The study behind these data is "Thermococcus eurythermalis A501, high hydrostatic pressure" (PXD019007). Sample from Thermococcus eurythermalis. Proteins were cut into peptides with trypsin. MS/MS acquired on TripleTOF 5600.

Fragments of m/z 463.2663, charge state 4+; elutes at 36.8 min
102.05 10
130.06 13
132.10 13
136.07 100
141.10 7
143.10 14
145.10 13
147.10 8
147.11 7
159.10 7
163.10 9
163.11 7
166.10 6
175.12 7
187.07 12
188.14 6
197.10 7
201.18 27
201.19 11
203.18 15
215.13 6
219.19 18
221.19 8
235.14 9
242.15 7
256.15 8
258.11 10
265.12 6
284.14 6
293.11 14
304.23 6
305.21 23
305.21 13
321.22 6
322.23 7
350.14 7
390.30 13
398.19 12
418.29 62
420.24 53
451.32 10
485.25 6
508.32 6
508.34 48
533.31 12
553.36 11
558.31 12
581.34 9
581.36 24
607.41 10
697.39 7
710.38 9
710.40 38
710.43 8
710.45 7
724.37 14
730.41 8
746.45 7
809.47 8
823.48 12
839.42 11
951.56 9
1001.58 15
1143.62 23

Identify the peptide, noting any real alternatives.
(itraq8)-LYEIAGEYVGK(itraq8) - near certain

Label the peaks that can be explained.
immonium Y (136.07), internal-IAG (242.15), internal-AGE (258.11), internal-GEY (350.14), a1 (390.30), b1 (418.29), y1 (451.32), y2 (508.34), a2 (553.36), b2 (581.36), y3 (607.41), b3 (710.40), b4 (823.48), b6 (951.56)